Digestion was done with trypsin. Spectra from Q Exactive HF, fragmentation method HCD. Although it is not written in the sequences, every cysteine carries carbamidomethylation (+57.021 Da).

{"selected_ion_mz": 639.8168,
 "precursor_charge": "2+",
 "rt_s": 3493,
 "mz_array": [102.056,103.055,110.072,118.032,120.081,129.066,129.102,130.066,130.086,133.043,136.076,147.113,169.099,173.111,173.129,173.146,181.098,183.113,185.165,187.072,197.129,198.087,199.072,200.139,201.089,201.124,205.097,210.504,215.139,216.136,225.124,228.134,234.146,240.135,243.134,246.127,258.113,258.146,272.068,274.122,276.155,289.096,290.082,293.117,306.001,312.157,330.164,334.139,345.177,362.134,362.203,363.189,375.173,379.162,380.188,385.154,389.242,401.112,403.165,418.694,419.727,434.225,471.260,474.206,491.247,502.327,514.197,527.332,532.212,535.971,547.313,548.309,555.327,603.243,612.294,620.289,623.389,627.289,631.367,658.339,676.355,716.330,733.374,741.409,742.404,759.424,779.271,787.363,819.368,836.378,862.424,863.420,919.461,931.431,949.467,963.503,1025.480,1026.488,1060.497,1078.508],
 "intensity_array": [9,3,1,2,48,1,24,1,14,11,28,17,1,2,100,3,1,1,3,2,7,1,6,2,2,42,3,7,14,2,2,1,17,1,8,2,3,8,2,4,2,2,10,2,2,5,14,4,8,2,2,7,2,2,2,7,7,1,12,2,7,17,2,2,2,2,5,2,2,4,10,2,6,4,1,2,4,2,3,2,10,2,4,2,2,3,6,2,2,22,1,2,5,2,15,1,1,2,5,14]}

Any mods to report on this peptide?
No, there is none to report.

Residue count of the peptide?
Residue count: 11.

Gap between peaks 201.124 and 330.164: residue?
Delta = 129.040; match: glutamate (E) (residue mass 129.043).

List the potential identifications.
SLELCEIAESK
Conf.: near certain, 99%

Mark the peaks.
102.056 is imm(E), 129.102 is y1-H2O, 130.086 is y1-NH3, 133.043 is imm(C(cam)), 147.113 is y1, 173.129 is a2, 183.113 is b2-H2O, 201.089 is int AE, 201.124 is b2, 215.139 is int LE-CO, 216.136 is y2-H2O, 225.124 is int LE-H2O, 234.146 is y2, 243.134 is int LE, 246.127 is int LC-CO, 272.068 is int CE-H2O, 274.122 is int LC, 290.082 is int CE, 312.157 is b3-H2O, 330.164 is b3, 345.177 is y3-H2O, 363.189 is y3, 385.154 is int ELC-H2O, 403.165 is int ELC, 418.694 is y7^2, 434.225 is y4, 474.206 is int CEIA, 532.212 is int ELCE, 547.313 is y5, 658.339 is y6-H2O, 676.355 is y6, 836.378 is y7, 949.467 is y8, 1060.497 is y9-H2O, 1078.508 is y9

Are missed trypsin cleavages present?
None present.

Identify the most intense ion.
Peak at m/z 173.129, assigned a2: the first 2 residues (SL), charge 1+, minus CO.

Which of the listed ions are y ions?
y1, y2, y3, y4, y5, y6, y7, y8 and y9.

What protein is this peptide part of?
(R)-2-hydroxyisocaproyl-CoA dehydratase alpha subunit (hadB, Q5U924), residues 67 to 77 (not unique: other genes encoding it, 2).